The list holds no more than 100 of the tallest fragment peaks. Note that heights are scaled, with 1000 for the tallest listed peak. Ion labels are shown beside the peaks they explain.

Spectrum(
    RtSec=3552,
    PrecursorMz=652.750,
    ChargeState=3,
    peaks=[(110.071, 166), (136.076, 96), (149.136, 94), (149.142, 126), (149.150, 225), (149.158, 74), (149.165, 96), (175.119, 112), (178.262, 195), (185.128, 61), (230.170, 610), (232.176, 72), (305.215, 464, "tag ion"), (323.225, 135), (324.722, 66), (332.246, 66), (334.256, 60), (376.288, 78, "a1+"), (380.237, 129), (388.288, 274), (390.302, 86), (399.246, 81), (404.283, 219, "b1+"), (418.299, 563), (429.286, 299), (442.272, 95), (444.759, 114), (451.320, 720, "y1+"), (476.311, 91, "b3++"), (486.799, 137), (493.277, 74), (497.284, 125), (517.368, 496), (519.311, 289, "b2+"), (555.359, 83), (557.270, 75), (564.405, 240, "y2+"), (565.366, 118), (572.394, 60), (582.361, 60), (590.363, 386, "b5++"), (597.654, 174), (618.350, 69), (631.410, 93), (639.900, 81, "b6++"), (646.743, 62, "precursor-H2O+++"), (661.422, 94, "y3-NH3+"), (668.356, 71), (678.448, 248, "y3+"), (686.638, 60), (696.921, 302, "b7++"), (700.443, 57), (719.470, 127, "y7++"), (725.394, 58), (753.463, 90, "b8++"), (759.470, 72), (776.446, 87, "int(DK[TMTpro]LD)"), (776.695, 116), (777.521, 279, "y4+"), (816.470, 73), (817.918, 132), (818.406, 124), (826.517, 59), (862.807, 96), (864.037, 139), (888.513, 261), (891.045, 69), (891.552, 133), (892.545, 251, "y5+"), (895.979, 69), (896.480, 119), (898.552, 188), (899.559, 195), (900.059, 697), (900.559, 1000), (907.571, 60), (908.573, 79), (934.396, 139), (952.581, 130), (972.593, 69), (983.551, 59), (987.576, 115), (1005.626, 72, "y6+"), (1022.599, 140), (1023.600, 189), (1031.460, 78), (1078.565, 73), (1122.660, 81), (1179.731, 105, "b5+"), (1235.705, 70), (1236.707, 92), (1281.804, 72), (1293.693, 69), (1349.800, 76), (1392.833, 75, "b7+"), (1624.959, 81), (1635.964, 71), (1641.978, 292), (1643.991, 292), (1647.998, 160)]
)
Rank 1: [TMTpro]-VDK[TMTpro]LDVNIK[TMTpro]
Certainty: firm
Source protein: Synaptosomal-associated protein 29 (Snap29, Q9ERB0)
Organism: Mus musculus
Observed mass: 1955.228 Da
Order not shown by the fragments: none

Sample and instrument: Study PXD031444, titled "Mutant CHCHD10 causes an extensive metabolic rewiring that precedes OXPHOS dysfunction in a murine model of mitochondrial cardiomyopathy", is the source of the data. Organism of origin: Mus musculus. Sample conditions: material: heart. Protein digestion was performed with trypsin. These are HCD spectra acquired on Orbitrap Fusion Lumos.